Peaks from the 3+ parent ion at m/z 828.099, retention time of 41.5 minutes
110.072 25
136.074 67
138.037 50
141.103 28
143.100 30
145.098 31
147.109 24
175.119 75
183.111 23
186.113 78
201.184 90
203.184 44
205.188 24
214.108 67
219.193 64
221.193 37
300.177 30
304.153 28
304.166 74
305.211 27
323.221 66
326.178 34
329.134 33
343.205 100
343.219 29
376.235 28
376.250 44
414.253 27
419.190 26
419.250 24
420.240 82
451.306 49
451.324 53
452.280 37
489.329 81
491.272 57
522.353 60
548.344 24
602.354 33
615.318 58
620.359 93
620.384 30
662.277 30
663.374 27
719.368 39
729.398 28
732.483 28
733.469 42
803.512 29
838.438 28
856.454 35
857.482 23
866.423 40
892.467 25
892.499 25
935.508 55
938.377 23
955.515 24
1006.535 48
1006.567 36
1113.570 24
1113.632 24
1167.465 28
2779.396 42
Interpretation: [iTRAQ8plex]-AIM[Oxidation]IGDAM[Oxidation]ETGTVQINSAPAR
How sure: high, 90%
Could also be: none in contention
Mods: an iTRAQ 8-plex tag on the N-terminus, oxidation on M3 and oxidation on M8
Formula: C96[13C]7H176N29[15N]O36S2
Calculated mass: 2481.2510 Da
Matched intensity: 20%
Protein match: NADP-dependent glyceraldehyde-3-phosphate dehydrogenase (Ahy_B01g055207, A0A445AVK1)
Species: Arachis hypogaea
Order taken from the database: M3-T12, Q14-I15, N16-S17, P19-A20
Annotation: 175.119 (y1+) | 305.211 (intact tag) | 326.178 (y3-NH3+) | 343.205 (y3+) | 376.250 (b1+) | 414.253 (y4+) | 489.329 (b2+) | 615.318 (y6+) | 838.438 (y8-H2O+) | 856.454 (y8+) | 955.515 (y9+)

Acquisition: Taxon: Arachis hypogaea. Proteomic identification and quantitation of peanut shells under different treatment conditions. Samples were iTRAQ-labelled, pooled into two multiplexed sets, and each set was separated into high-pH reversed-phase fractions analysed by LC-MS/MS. The protease used was trypsin. Analysis was carried out on TripleTOF 5600.